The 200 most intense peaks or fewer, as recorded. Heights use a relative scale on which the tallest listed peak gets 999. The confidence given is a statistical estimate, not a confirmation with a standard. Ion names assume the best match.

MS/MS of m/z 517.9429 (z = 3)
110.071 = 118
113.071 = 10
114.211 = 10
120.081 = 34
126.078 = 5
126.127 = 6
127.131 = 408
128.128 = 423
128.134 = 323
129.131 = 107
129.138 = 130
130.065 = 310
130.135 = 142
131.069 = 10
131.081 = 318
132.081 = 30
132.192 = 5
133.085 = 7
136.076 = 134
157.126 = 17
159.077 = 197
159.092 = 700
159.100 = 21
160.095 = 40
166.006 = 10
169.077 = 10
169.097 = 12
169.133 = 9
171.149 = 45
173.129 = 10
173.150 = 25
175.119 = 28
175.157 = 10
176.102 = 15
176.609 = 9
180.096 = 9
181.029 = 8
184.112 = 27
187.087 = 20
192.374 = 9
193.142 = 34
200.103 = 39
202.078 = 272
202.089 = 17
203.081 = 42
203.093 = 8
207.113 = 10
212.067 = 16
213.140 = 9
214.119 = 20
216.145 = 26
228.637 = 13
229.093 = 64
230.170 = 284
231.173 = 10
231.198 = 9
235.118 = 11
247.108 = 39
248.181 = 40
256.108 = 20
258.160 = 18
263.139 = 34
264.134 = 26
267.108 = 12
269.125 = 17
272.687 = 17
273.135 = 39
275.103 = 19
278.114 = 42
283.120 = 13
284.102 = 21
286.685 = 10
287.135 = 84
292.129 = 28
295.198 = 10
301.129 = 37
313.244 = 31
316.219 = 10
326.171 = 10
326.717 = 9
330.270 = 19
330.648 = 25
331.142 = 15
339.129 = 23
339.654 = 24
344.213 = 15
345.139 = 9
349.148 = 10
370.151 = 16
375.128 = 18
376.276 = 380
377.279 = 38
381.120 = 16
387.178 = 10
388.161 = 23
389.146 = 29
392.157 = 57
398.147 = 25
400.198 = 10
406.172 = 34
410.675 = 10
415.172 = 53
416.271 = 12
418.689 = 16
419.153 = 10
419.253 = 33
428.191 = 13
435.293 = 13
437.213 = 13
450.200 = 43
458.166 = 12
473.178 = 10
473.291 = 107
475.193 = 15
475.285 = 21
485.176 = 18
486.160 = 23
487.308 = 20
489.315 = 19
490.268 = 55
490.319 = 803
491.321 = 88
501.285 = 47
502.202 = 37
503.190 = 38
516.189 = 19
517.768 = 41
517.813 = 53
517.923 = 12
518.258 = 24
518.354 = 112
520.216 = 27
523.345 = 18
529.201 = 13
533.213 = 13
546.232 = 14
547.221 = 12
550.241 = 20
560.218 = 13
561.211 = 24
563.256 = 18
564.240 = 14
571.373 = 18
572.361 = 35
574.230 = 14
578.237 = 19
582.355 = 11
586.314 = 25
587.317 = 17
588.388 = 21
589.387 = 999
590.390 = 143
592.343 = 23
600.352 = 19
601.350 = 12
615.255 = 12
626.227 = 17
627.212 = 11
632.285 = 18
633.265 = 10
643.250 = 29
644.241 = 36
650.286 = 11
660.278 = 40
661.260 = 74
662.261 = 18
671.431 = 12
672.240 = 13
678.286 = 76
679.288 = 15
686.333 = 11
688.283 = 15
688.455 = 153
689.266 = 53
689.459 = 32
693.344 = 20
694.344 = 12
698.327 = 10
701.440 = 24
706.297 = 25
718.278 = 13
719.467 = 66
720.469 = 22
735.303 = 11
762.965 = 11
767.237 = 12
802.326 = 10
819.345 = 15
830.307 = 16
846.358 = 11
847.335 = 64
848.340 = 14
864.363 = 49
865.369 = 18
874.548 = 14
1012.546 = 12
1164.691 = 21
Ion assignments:
ion	m/z
y1	376.276
y2	490.319
y3	589.387
y3^2	295.198
y4	688.455
b2	159.077
b3	287.135
b4	450.200
b5	564.240
b6	678.286
b7	864.363
y2-NH3	473.291
y3-H2O	571.373
y3-NH3	572.361
y3-NH3^2	286.685
y4-NH3	671.431
b3-H2O	269.125
b5-H2O	546.232
b5-NH3	547.221
b6-H2O	660.278
b6-NH3	661.260
b7-H2O	846.358
b7-NH3	847.335
a6	650.286
internal-AQ	200.103
internal-VN	214.119
internal-NN	229.093
internal-QY-CO	264.134
internal-NW-CO	273.135
internal-YN	278.114
internal-QY	292.129
internal-NW	301.129
internal-YNN	392.157
internal-NWV	400.198
internal-QYN	406.172
internal-NNW	415.172
internal-QYNN	520.216
internal-YNNW	578.237
immonium Y	136.076
immonium W	159.092
whole tag	230.170
reporter ion	126.127
reporter ion	127.131
reporter ion	128.128
reporter ion	128.134
reporter ion	129.131
reporter ion	129.138
reporter ion	130.135
immonium W+i	160.095
whole tag+i	231.173
y1+i	377.279
y2+i	491.321
y3+i	590.390
b6-NH3+i	662.261
b6+i	679.288
y4+i	689.459
b7-NH3+i	848.340
b7+i	865.369
Proposed sequence: SAQYNNWVVNK[+229.1629]
Chance of being right: 99%
Modified residues: a TMT 6/10/11-plex tag on K11 | Theoretical neutral mass: 1550.8044 Da | Intensity explained: 65% | Source protein: DUF1572 domain-containing protein (EU348_01275, A0A411DHK4) | Protein positions: 10-20 | Neutral mass: 1550.807 Da

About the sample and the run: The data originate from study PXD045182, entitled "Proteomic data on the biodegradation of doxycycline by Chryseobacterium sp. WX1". The specimen is from Chryseobacterium sp. P567. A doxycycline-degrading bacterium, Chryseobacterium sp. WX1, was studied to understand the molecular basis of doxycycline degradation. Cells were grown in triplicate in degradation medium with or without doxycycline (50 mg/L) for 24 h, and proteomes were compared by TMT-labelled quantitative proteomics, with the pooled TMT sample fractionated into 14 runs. The proteins had been digested by trypsin. Run on Orbitrap Exploris 480, fragmented with HCD.